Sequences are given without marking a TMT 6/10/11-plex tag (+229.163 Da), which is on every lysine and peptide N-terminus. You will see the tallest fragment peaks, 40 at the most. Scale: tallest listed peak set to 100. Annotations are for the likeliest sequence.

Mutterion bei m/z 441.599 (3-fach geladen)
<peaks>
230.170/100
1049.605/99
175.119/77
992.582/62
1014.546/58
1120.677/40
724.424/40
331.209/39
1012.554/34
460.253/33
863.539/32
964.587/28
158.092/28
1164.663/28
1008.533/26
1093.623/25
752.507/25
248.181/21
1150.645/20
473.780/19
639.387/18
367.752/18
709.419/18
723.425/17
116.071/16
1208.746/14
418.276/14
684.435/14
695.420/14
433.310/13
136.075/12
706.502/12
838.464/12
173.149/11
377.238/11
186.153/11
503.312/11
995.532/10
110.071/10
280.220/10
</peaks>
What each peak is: {"175.119": "y1 +R", "331.209": "y3 +GV", "460.253": "y4 +E", "473.780": "y6^2 +KE", "377.238": "b1 +F", "367.752": "b2^2 +K", "863.539": "b3 +E", "992.582": "b4 +E", "1049.605": "b5 +G", "158.092": "y1-NH3", "706.502": "a2", "964.587": "a4", "230.170": "tag ion"}
Match: FKEEGVR - 99%
Calculated monoisotopic mass: 1321.7760 Da | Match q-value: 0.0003 | Protein: Isoleucine--tRNA ligase, cytoplasmic (IARS1, A0A8C0M0E3) | Taxon: Canis lupus | Measured neutral mass: 1321.775 Da | Order not fixed by the main ion series: none

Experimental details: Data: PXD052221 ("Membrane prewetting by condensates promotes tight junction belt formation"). The sample analysed here came from Canis lupus familiaris. Sample conditions: strain: MDCK-II. Cleavage enzyme: trypsin. Acquired on Orbitrap Fusion Lumos.